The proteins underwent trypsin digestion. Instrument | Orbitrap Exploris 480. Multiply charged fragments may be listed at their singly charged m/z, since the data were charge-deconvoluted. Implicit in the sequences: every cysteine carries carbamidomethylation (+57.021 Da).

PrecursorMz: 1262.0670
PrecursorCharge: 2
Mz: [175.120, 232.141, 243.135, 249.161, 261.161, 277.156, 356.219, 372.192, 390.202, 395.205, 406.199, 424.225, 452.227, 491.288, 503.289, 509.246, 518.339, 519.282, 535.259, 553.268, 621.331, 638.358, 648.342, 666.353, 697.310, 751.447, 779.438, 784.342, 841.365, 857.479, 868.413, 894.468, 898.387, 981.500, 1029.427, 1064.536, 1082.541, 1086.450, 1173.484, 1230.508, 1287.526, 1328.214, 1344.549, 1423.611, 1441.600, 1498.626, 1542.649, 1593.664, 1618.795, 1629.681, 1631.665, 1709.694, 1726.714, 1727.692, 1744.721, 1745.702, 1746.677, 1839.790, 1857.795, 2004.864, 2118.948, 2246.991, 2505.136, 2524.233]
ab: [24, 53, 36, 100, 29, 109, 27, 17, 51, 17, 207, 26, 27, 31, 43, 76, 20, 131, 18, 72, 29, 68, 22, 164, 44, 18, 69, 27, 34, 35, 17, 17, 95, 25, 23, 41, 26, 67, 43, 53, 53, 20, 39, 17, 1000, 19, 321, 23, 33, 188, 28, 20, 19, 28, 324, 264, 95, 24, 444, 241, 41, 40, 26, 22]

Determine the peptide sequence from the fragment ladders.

The 2+ precursor ion, m/z 1262.0670, has neutral mass 2522.119 Da.

y series, read from the C-terminus, starting from water plus a proton (19.018):
y1 175.120: +156.102 = R
y2 232.141: +57.021 = G
y3 395.205: +163.064 = Y
y4 452.227: +57.022 = G
y5 509.246: +57.019 = G
y7 697.310: +188.064 = perhaps G + M, or S + T (order unknown)
y8 784.342: +87.032 = S
y9 841.365: +57.023 = G
y10 898.387: +57.022 = G
y11 1029.427: +131.040 = M
y12 1086.450: +57.023 = G
y13 1173.484: +87.034 = S
y14 1230.508: +57.024 = G
y15 1287.526: +57.018 = G
y16 1344.549: +57.023 = G
y17 1441.600: +97.051 = P
y18 1542.649: +101.049 = T
y19 1629.681: +87.032 = S
y20 1744.721: +115.040 = a mass that would fit D
y21 1857.795: +113.074 = L/I
y22 2004.864: +147.069 = F
y24 2246.991: +242.127 = perhaps E + L/I, or K + N (order unknown)
Last y ion to whole peptide (MH+): 276.14 = perhaps L/I + Y (order unknown)

The b-ion series, read from the N-terminus, with a start of 1.007 (one proton):
b2 277.156: +276.149 = perhaps L/I + Y (order unknown)
b3 406.199: +129.043 = E
b4 519.282: +113.083 = L/I
b5 666.353: +147.071 = F
b6 779.438: +113.085 = L/I
b7 894.468: +115.030 = a mass that would fit D
b8 981.500: +87.032 = S
b9 1082.541: +101.041 = T

These singly charged ions give only part of the sequence: <276.149>ELFL<115.030>STPGGGSGMGGS<188.064>GGYGR. L = Leu or Ile.

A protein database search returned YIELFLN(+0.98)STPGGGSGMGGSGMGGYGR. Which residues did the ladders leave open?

YI accounts for the 276.149 gap (calc. 276.147).
N(+0.98) accounts for the 115.030 gap (calc. 115.027).
GM accounts for the 188.064 gap (calc. 188.062).
The peptide's calculated mass is 2522.121 Da.

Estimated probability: 0.99
Identified fragments: 175.120 = y1 | 232.141 = y2 | 243.135 = internal IE | 249.161 = a2 | 261.161 = internal LF | 277.156 = b2 | 356.219 = internal IEL | 372.192 = internal ELF-H2O | 390.202 = internal ELF | 395.205 = y3 | 406.199 = b3 | 452.227 = y4 | 491.288 = a4 | 503.289 = internal IELF | 509.246 = y5 | 519.282 = b4 | 638.358 = a5 | 648.342 = b5-H2O | 666.353 = b5 | 697.310 = y7 | 751.447 = a6 | 779.438 = b6 | 784.342 = y8 | 841.365 = y9 | 894.468 = b7 | 898.387 = y10 | 981.500 = b8 | 1029.427 = y11 | 1064.536 = b9-H2O | 1082.541 = b9 | 1086.450 = y12 | 1173.484 = y13 | 1230.508 = y14 | 1287.526 = y15 | 1344.549 = y16 | 1441.600 = y17 | 1542.649 = y18 | 1629.681 = y19 | 1727.692 = y20-NH3 | 1744.721 = y20 | 1839.790 = y21-H2O | 1857.795 = y21 | 2004.864 = y22 | 2246.991 = y24